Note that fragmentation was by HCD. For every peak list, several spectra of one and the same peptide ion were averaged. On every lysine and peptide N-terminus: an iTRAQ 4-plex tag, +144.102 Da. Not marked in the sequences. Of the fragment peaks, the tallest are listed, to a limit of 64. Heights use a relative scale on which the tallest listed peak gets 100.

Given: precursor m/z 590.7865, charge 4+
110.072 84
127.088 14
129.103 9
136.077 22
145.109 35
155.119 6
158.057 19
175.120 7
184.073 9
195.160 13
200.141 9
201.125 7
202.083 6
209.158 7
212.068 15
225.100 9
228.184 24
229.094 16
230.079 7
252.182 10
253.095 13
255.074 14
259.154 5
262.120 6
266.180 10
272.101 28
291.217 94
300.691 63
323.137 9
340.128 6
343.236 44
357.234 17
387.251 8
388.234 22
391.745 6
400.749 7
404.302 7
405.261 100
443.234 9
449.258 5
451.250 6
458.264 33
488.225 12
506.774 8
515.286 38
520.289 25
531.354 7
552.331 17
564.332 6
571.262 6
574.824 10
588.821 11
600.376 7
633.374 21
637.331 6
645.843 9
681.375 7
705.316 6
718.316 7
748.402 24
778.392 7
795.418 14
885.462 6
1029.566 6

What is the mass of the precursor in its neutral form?
2359.117 Da, calculated as (m/z − 1.00728) × 4.

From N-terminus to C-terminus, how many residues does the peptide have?
Residue count: 16.

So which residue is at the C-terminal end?
K, lysine.

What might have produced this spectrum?
KNS(+79.97)ISDNFNSHDIDNK
Confidence: 0.98

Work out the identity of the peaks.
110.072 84 imm H
127.088 14 ?
129.103 9 ?
136.077 22 ?
145.109 35 intact tag
155.119 6 ?
158.057 19 ?
175.120 7 ?
184.073 9 internal NS-H2O
195.160 13 ?
200.141 9 ?
201.125 7 internal IS
202.083 6 internal NS
209.158 7 b1 2+
212.068 15 ?
225.100 9 internal SH
228.184 24 ?
229.094 16 ?
230.079 7 internal DN
252.182 10 ?
253.095 13 internal HD
255.074 14 ?
259.154 5 ?
262.120 6 internal NF
266.180 10 b2 2+
272.101 28 ?
291.217 94 y1
300.691 63 b3-H3PO4 2+
323.137 9 ?
340.128 6 internal SHD
343.236 44 ?
357.234 17 b4-H3PO4 2+
387.251 8 y2-H2O
388.234 22 y2-NH3
391.745 6 ?
400.749 7 b5-H3PO4 2+
404.302 7 ?
405.261 100 y2
443.234 9 y6 2+
449.258 5 ?
451.250 6 ?
458.264 33 b6-H3PO4 2+
488.225 12 ?
506.774 8 ?
515.286 38 b7-H3PO4 2+
520.289 25 y3
531.354 7 b2
552.331 17 ?
564.332 6 ?
571.262 6 ?
574.824 10 ?
588.821 11 b8-H3PO4 2+
600.376 7 b3-H3PO4
633.374 21 y4
637.331 6 ?
645.843 9 b9-H3PO4 2+
681.375 7 ?
705.316 6 ?
718.316 7 ?
748.402 24 y5
778.392 7 ?
795.418 14 ?
885.462 6 y6
1029.566 6 b7-H3PO4

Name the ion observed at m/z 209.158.
At m/z 209.158: b1 2+, corresponding to the first residue (K), charge 2+.

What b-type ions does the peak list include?
b1 and b2.